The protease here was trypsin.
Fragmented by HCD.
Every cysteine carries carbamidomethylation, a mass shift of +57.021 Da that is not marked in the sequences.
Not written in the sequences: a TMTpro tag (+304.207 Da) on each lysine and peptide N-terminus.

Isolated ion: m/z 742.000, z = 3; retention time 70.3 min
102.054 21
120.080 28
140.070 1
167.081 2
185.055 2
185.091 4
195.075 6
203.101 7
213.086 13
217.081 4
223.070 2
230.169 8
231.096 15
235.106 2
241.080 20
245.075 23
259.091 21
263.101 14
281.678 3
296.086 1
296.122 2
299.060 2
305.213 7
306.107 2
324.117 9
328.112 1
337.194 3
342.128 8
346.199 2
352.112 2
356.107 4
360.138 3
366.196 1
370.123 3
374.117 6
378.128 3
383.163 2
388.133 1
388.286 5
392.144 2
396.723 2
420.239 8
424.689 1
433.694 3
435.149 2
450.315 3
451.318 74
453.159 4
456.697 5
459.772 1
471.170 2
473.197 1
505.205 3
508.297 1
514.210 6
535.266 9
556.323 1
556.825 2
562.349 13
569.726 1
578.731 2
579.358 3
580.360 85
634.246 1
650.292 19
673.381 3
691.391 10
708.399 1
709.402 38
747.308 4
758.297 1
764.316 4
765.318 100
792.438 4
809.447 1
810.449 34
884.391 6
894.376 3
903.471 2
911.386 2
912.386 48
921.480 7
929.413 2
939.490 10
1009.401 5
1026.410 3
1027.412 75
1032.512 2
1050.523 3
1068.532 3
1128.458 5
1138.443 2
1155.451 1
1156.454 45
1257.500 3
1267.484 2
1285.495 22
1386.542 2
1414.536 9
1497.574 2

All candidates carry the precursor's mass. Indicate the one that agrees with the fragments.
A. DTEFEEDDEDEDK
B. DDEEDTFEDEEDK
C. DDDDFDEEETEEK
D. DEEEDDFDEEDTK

DDDDFDEEETEEK (C).

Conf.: 99%
Fragment matches:
102.05 immonium E
120.08 immonium F
203.10 int. ET-CO
213.09 int. ET-H2O
217.08 int. DE-CO
231.10 int. ET
235.11 int. DF-CO
241.08 int. EE-H2O
245.08 int. DE
259.09 int. EE
263.10 int. DF
281.68 y2-H2O 2+
305.21 tag ion
342.13 int. EET-H2O
346.20 y3-H2O 2+
356.11 int. DEE-H2O
360.14 int. EET
370.12 int. EEE-H2O
374.12 int. DEE
378.13 int. DDF
388.13 int. EEE
392.14 int. FDE
396.72 y4-H2O 2+
420.24 b1
451.32 y1
535.27 b2
562.35 y2-H2O
580.36 y2
650.29 b3
691.39 y3-H2O
709.40 y3
747.31 b4-H2O
765.32 b4
792.44 y4-H2O
810.45 y4
884.39 a5
894.38 b5-H2O
912.39 b5
921.48 y5-H2O
939.49 y5
1009.40 b6-H2O
1027.41 b6
1050.52 y6-H2O
1068.53 y6
1128.46 a7
1138.44 b7-H2O
1156.45 b7
1257.50 a8
1267.48 b8-H2O
1285.50 b8
1386.54 a9
1414.54 b9
1497.57 b10-H2O